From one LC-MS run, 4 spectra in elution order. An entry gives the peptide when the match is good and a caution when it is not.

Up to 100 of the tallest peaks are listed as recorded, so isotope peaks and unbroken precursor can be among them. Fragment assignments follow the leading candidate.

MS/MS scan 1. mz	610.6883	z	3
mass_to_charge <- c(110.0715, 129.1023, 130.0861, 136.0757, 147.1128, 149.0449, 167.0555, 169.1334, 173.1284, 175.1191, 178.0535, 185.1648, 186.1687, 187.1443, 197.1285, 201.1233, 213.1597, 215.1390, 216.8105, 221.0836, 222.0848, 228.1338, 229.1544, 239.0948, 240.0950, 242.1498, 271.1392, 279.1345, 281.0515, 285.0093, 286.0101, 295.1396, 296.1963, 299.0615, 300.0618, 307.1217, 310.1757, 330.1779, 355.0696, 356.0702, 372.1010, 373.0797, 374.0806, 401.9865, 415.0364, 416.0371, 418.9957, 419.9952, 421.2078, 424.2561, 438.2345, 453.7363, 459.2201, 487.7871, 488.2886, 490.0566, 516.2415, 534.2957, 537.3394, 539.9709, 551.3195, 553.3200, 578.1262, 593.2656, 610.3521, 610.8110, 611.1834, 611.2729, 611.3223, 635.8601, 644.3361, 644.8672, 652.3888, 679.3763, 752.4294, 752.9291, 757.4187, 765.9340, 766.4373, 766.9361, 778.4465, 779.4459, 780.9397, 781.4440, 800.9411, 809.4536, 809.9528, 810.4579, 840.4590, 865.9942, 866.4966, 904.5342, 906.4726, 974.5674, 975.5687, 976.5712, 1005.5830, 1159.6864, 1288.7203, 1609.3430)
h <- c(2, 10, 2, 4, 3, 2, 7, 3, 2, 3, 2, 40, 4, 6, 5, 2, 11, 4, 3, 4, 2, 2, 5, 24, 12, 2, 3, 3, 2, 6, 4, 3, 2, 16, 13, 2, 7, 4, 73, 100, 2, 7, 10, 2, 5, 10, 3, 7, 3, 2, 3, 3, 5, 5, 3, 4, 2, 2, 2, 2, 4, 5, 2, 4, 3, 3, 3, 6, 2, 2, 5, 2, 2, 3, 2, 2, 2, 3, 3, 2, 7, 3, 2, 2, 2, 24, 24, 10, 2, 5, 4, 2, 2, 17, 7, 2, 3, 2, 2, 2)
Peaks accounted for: y1-H2O = 129.1023, y1-NH3 = 130.0861, Imm-Y = 136.0757, y1 = 147.1128, a2 = 185.1648, a2 iso1 = 186.1687, b2 = 213.1597, int(PVV) = 296.1963, y2 = 310.1757, y3-NH3 = 421.2078, int(PVVQ) = 424.2561, y3 = 438.2345, int(SK[GG]E) = 459.2201, y8++ = 487.7871, y8++ iso1 = 488.2886, int(SK[GG]EG) = 516.2415, y4-NH3 = 534.2957, int(PVVQI) = 537.3394, y13+++ = 539.9709, y4 = 551.3195, y11-H2O++ = 635.8601, y11++ = 644.8672, y5 = 679.3763, b13-NH3++ = 752.4294, b13-NH3++ iso1 = 752.9291, y12-NH3++ = 757.4187, y12++ = 765.9340, y12++ iso1 = 766.4373, y12++ iso2 = 766.9361, y6 = 778.4465, y6 iso1 = 779.4459, y13-NH3++ = 800.9411, y13++ = 809.4536, y13++ iso1 = 809.9528, y13++ iso2 = 810.4579, y14++ = 865.9942, y14++ iso1 = 866.4966, y8 = 974.5674, y8 iso1 = 975.5687, y8 iso2 = 976.5712, y10 = 1159.6864, y11 = 1288.7203
Proposed peptide: VISK[GG]EGKPVVQIQYK (secure, 99%)

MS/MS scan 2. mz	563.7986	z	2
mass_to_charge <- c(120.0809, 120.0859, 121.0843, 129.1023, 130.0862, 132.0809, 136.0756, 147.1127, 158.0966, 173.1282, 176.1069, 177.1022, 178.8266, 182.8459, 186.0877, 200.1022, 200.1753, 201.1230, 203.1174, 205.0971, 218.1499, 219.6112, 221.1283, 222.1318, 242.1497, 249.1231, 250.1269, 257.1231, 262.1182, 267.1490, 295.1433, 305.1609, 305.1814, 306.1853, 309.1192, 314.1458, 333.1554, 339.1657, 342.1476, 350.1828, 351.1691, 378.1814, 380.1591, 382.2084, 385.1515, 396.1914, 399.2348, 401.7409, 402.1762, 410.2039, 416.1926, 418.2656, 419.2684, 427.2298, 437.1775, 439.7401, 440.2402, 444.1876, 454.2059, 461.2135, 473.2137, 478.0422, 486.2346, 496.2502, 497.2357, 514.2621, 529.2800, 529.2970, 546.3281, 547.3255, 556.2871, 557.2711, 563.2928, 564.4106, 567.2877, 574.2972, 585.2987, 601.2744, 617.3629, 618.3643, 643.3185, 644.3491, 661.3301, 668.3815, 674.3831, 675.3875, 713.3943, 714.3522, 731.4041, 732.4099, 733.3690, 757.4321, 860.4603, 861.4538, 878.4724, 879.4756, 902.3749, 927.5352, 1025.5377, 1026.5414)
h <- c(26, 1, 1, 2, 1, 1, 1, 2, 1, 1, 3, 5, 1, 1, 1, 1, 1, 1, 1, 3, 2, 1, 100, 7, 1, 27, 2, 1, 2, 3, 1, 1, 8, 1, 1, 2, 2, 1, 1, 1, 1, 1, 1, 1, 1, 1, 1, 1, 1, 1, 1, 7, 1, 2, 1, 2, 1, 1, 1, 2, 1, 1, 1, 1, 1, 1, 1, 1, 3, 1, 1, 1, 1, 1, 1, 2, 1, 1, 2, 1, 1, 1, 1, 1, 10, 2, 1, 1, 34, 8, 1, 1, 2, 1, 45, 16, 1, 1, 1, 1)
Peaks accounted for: Imm-F = 120.0809, Imm-F iso1 = 121.0843, y1-H2O = 129.1023, y1-NH3 = 130.0862, y1 = 147.1127, int(FG-CO) = 177.1022, int(GGA) = 186.0877, int(AQ) = 200.1022, y2-NH3 = 201.1230, int(FG) = 205.0971, y2 = 218.1499, a2 = 221.1283, a2 iso1 = 222.1318, int(QL) = 242.1497, b2 = 249.1231, b2 iso1 = 250.1269, int(GAQ) = 257.1231, int(FGG) = 262.1182, int(FF-CO) = 267.1490, int(FF) = 295.1433, y3 = 305.1814, y3 iso1 = 306.1853, int(GGAQ) = 314.1458, int(FGGA) = 333.1554, b3-H2O = 378.1814, b3 = 396.1914, y4 = 418.2656, y4 iso1 = 419.2684, y9++ = 439.7401, y9++ iso1 = 440.2402, y5-NH3 = 529.2970, y5 = 546.3281, y6 = 617.3629, y6 iso1 = 618.3643, y7 = 674.3831, y7 iso1 = 675.3875, y8-H2O = 713.3943, y8 = 731.4041, y8 iso1 = 732.4099, y9-H2O = 860.4603, y9 = 878.4724, y9 iso1 = 879.4756, y10 = 1025.5377, y10 iso1 = 1026.5414
Proposed peptide: TFFGGAQLSAK (secure, 99%)

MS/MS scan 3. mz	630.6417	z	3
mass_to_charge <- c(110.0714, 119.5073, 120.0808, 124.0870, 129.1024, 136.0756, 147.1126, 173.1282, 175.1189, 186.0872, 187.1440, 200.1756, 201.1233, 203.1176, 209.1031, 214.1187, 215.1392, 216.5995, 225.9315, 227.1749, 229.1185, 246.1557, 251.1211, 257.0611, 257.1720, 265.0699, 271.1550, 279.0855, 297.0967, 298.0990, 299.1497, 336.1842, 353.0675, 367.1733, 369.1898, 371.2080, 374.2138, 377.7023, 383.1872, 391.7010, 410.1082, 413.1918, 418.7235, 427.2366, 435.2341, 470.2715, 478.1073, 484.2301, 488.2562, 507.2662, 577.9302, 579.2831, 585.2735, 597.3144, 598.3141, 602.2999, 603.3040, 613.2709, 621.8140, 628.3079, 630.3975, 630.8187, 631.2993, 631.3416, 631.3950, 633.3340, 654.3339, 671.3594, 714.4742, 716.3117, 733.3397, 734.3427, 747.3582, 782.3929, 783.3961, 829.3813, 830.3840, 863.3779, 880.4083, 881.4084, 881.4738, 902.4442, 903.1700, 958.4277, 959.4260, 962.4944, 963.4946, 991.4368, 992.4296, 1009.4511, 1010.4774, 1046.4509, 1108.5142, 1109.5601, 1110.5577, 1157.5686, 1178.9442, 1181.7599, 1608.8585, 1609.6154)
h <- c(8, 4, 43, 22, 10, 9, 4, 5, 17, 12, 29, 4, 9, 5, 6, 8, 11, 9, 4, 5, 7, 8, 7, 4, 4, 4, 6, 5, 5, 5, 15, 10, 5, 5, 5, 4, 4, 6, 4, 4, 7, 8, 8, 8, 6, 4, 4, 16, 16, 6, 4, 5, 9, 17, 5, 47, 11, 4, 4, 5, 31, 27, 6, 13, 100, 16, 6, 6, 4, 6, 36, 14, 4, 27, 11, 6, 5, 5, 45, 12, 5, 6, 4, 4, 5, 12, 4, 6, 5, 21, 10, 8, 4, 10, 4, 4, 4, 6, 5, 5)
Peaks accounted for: Imm-H = 110.0714, Imm-F = 120.0808, y1 = 175.1189, int(GQ) = 186.0872, int(VE-CO) = 201.1233, int(HA) = 209.1031, int(VE) = 229.1185, y2 = 246.1557, y6++ = 367.1733, y3 = 374.2138, b7-NH3++ = 383.1872, b7++ = 391.7010, b3 = 413.1918, b4 = 484.2301, y4 = 488.2562, y5-NH3 = 585.2735, b5 = 597.3144, b5 iso1 = 598.3141, y5 = 602.2999, y5 iso1 = 603.3040, b6 = 654.3339, y6-NH3 = 716.3117, y6 = 733.3397, y6 iso1 = 734.3427, b7 = 782.3929, b7 iso1 = 783.3961, y7-NH3 = 863.3779, y7 = 880.4083, y7 iso1 = 881.4084, y8-H2O = 991.4368, y8 = 1009.4511, y9 = 1108.5142, b10 = 1157.5686
Proposed peptide: FQHAIGQVEFMNNQAR (secure, 99%)

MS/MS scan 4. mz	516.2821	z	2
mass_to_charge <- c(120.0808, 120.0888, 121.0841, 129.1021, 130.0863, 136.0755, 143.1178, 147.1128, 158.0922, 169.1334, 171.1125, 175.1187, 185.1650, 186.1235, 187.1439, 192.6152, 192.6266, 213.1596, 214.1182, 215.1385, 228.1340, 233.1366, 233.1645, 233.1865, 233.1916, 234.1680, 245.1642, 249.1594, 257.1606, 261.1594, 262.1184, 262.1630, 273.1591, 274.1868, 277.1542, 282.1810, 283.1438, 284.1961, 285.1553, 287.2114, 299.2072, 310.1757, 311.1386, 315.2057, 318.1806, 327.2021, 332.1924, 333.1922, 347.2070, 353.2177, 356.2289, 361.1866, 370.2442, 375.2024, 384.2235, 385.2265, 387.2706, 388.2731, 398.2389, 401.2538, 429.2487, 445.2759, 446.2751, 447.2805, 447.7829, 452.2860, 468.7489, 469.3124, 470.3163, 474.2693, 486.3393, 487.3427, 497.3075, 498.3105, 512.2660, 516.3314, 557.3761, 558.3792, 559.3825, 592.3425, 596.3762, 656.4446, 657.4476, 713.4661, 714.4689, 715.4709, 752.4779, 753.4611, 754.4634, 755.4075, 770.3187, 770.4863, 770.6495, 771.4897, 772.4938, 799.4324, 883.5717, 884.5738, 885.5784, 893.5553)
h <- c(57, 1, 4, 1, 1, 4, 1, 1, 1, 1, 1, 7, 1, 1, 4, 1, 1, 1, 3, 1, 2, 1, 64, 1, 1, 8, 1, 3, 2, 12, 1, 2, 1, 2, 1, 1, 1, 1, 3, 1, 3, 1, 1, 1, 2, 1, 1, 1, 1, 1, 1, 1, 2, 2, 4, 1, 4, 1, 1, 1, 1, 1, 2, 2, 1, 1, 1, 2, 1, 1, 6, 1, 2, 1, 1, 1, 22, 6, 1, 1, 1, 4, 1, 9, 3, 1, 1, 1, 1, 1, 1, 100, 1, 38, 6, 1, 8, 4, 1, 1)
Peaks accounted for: Imm-F = 120.0808, Imm-F iso1 = 121.0841, y1-H2O = 129.1021, y1-NH3 = 130.0863, Imm-Y = 136.0755, y1 = 147.1128, y2-H2O = 186.1235, a2 = 249.1594, b2 = 277.1542, y3 = 332.1924, y4 = 445.2759, y5 = 592.3425, y6 = 755.4075
Proposed peptide: YLYFLQGK (uncertain, 60%)
Apparently also in the isolation window: FLGGVAVIVR, 2+, precursor 515.82. Ions: y1 = 175.1187, b2 = 261.1594, y2 = 274.1868, b3 = 318.1806, b4 = 375.2024, y3 = 387.2706, b5 = 474.2693, y4 = 486.3393, y5 = 557.3761, y6 = 656.4446, y7 = 713.4661, y8 = 770.4863, y9 = 883.5717

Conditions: The sample originates from Phaffia rhodozyma. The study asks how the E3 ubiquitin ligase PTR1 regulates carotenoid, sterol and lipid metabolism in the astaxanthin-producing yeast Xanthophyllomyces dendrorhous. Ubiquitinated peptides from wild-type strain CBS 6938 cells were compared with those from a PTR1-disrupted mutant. enzyme=trypsin. Fragmentation by HCD; spectra measured on Q Exactive HF-X.